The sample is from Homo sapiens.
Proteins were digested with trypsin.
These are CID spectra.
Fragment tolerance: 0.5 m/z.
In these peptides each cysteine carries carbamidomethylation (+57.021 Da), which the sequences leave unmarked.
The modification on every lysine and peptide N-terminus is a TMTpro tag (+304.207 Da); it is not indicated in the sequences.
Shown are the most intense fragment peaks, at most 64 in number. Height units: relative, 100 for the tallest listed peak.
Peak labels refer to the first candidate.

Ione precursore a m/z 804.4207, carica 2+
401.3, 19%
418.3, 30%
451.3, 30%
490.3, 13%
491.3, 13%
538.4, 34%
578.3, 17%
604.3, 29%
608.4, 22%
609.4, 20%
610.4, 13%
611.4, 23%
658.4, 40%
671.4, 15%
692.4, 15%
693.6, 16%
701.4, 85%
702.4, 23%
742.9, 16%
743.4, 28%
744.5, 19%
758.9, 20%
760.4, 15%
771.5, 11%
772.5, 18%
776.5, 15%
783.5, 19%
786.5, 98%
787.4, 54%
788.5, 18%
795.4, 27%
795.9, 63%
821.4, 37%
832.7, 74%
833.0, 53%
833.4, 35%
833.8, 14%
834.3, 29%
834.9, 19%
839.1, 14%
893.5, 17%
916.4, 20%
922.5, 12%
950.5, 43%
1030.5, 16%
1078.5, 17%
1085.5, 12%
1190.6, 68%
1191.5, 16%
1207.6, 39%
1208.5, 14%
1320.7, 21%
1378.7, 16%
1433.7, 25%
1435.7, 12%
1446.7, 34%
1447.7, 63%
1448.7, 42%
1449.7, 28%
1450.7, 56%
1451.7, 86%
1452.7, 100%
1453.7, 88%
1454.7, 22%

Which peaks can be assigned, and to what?
| m/z | ion |
|---|---|
| 401.3 | y3 +LLR |
| 658.4 | y5 +QE |
| 787.4 | y6 +E |
| 916.4 | y7 +E |
| 1030.5 | y8 +N |
| 1190.6 | y9 +C |
| 418.3 | b1 +L |
| 578.3 | b2 +C |
| 692.4 | b3 +N |
| 821.4 | b4 +E |
| 950.5 | b5 +E |
| 1078.5 | b6 +Q |
| 1207.6 | b7 +E |
| 1320.7 | b8 +L |
| 1433.7 | b9 +L |
| 922.5 | a5 |
| 795.4 | p-H2O++ |
| 788.5 | y6 iso1 |
| 1191.5 | y9 iso1 |
| 1208.5 | b7 iso1 |

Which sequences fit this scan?
LCNEEQELLR (confidence 0.99)

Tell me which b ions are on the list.
b1, b2, b3, b4, b5, b6, b7, b8 and b9.

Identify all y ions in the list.
y3, y5, y6, y7, y8 and y9.

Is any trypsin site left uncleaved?
Zero.

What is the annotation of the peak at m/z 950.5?
Identity of m/z 950.5: b5 - the first 5 residues (LCNEE), charge 1+.